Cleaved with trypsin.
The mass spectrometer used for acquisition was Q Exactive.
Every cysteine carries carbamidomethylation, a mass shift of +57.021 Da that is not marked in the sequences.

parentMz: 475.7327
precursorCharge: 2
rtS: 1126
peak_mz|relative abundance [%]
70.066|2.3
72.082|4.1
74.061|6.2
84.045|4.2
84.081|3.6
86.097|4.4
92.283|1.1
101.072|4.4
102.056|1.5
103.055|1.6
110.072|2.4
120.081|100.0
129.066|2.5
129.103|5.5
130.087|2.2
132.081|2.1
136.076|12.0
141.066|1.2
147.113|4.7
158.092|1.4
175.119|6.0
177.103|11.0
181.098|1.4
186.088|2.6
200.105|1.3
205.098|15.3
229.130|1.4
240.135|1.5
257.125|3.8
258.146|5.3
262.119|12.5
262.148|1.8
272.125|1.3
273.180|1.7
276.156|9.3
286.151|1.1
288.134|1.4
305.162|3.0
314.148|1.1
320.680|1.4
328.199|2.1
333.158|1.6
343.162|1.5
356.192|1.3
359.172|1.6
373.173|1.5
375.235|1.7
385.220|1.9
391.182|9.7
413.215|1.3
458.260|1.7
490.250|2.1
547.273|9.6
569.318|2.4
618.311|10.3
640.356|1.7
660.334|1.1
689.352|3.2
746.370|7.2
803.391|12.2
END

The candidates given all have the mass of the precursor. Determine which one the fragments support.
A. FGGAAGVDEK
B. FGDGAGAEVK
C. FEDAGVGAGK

The peptide is FGGAAGVDEK (A). Matched b and y ions stand at 12 for A, 4 for B and 2 for C.

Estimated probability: 0.99
Assigned peaks: 72.08 imm. V, 84.05 imm. E-H2O, 84.08 imm. K-NH3, 101.07 internal GA-CO, 102.06 imm. E, 120.08 imm. F, 129.07 internal GA, 129.10 y1-H2O, 130.09 y1-NH3, 147.11 y1, 177.10 a2, 186.09 internal GGA, 200.11 internal GAA, 205.10 b2, 257.13 internal GGAA, 258.15 y2-H2O, 262.12 b3, 272.13 internal GVD, 276.16 y2, 305.16 a4, 333.16 b4, 343.16 internal AGVD, 373.17 y3-H2O, 391.18 y3, 490.25 y4, 547.27 y5, 618.31 y6, 689.35 y7, 746.37 y8, 803.39 y9